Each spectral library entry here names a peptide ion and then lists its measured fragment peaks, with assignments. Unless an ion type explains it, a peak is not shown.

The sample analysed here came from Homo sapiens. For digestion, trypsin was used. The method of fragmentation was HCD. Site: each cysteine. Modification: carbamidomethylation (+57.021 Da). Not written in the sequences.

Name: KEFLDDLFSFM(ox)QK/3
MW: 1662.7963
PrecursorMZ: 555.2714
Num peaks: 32
120.081 100 F immonium
129.102 10 y1-H2O
207.112 16 int. FS-CO
231.061 3 int. DD
233.164 5 int. FL-CO
235.107 8 int. FS
240.134 8 b2-H2O
257.160 6 y2-H2O
258.144 16 b2
261.159 3 int. FL
275.171 8 y2
276.101 5 int. M(ox)Q
344.144 5 int. LDD
358.208 9 y3-CH4SO
405.216 4 b3
422.205 17 y3
491.213 5 int. FLDD
505.277 12 y4-CH4SO
518.296 8 b4
569.274 22 y4
592.308 35 y5-CH4SO
615.313 3 b5-H2O
633.323 9 b5
639.279 3 y5-NH3
656.306 49 y5
730.338 6 b6-H2O
739.376 14 y6-CH4SO
748.349 46 b6
785.363 5 y6-H2O
803.373 14 y6
843.422 4 b7-H2O
861.433 17 b7
Match probability: 0.99